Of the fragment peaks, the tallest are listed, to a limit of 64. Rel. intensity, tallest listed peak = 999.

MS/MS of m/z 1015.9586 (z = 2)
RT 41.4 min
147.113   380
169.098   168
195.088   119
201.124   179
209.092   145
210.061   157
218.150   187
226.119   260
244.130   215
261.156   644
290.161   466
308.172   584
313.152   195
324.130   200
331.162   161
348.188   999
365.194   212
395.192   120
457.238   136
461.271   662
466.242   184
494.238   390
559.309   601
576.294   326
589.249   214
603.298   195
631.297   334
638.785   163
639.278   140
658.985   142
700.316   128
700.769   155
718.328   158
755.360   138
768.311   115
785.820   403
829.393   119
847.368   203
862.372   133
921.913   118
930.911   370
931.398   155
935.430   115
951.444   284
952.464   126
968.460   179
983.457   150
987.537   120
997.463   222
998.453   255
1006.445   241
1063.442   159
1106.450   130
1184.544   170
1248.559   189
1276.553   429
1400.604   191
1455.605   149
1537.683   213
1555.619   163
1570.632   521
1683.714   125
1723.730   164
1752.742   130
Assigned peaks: -
Candidates: unknown

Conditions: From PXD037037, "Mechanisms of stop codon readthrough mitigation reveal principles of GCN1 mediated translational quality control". Organisms in this study: Caenorhabditis elegans and Homo sapiens. Peptides were generated by digestion with trypsin. Measured on Q Exactive HF (HCD).